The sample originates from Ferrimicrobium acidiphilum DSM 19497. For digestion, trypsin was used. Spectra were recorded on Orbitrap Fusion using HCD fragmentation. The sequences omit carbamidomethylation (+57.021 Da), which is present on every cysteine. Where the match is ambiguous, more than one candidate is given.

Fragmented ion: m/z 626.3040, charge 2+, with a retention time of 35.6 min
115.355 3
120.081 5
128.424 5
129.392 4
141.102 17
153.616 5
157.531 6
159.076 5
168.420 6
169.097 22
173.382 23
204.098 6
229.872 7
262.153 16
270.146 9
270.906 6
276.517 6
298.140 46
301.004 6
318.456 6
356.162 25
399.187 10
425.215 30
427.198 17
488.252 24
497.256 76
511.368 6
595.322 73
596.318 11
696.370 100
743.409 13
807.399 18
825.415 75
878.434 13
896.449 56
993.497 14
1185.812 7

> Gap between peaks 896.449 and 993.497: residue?
Gap 97.048: proline (P), residue mass 97.053.

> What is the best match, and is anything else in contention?
(-17.03)-QFPAETGIYSR - very strong

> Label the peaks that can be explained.
120.08 Imm-F, 141.10 internal-PA-CO, 159.08 internal-TG, 169.10 internal-PA, 262.15 y2, 298.14 internal-PAE, 356.16 b3, 399.19 internal-PAET, 425.22 y3, 427.20 b4, 488.25 y9-H2O(2+), 497.26 y9(2+), 595.32 y5, 696.37 y6, 807.40 y7-H2O, 825.42 y7, 878.43 y8-H2O, 896.45 y8, 993.50 y9

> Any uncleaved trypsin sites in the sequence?
Missed sites: 0.